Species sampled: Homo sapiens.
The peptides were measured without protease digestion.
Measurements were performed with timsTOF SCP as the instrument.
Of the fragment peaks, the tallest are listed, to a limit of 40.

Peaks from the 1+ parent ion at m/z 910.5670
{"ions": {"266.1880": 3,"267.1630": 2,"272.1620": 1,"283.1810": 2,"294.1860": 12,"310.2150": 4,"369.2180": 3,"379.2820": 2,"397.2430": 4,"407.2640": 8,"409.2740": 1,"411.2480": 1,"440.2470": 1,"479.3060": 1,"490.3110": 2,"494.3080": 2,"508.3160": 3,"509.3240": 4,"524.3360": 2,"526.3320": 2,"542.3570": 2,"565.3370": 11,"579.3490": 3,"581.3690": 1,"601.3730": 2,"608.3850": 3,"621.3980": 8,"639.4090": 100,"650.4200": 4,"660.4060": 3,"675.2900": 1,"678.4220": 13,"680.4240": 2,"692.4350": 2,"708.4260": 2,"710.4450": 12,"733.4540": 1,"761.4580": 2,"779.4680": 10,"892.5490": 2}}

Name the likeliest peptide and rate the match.
SLAPPVLTL [99%]

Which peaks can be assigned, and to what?
- 639.4090: y6
- 678.4220: b7
- 294.1860: internal PPV
- 710.4450: y7
- 565.3370: b6
- 779.4680: b8
- 407.2640: internal PPVL
- 621.3980: y6-H2O
- 650.4200: a7
- 310.2150: internal PVL
- 660.4060: b7-H2O
- 508.3160: internal PPVLT
- 369.2180: b4
- 761.4580: b8-H2O
- 892.5490: precursor-H2O
- 542.3570: y5
- 692.4350: y7-H2O
- 272.1620: b3

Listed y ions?
y5, y6 and y7.

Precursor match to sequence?
The m/z should be 910.5608 in theory, so the error is +6.8 ppm.

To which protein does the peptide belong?
Ubiquitin carboxyl-terminal hydrolase 16 (USP16, Q9Y5T5), residues 687 to 695.